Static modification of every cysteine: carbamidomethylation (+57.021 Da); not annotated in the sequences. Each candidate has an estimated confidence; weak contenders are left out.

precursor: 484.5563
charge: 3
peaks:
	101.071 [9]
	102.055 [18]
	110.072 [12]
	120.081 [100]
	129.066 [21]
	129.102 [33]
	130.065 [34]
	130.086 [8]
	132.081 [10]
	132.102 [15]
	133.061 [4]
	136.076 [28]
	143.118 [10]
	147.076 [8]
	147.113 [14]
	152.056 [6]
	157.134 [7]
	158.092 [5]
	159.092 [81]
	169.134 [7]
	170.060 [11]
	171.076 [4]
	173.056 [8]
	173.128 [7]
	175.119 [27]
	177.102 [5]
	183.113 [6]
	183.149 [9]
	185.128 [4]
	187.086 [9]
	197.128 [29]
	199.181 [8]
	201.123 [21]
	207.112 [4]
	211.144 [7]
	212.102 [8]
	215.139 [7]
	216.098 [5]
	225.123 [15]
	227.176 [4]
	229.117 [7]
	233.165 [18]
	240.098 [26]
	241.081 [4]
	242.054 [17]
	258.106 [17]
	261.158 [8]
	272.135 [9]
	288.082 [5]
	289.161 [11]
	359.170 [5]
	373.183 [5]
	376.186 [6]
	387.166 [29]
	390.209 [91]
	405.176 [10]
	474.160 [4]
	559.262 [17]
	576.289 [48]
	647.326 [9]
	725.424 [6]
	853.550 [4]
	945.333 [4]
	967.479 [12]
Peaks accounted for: 175.119 y1 | 289.161 y2 | 390.209 y3 | 576.289 y4 | 647.326 y5 | 258.106 b2 | 405.176 b3 | 158.092 y1-NH3 | 272.135 y2-NH3 | 373.183 y3-NH3 | 559.262 y4-NH3 | 240.098 b2-H2O | 241.081 b2-NH3 | 387.166 b3-H2O | 102.055 a1 | 173.056 DG internal | 201.123 LD-CO internal | 216.098 TN internal | 229.117 LD internal | 233.165 FL-CO internal | 261.158 FL internal | 288.082 DGD internal | 359.170 AWT internal | 376.186 FLD internal | 101.071 imm Q | 120.081 imm F | 159.092 imm W
Suggested sequence: EQFLDGDAWTNR 0.99
Modifications: none | Calculated mass: 1450.6477 Da | Precursor error: -0.4 ppm | Intensity explained: 60% | Protein's organism: Mus musculus | Neutral mass: 1450.647 Da | Residues whose order the peaks leave open: E1-Q2, L4-D7

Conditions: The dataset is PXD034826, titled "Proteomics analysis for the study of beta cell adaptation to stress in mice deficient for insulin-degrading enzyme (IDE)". The sample was taken from Mus musculus. Proteins were proteolysed with trypsin. Analysis was carried out on timsTOF. Processing: isotope clusters collapsed and converted to charge 1; other peaks left as measured.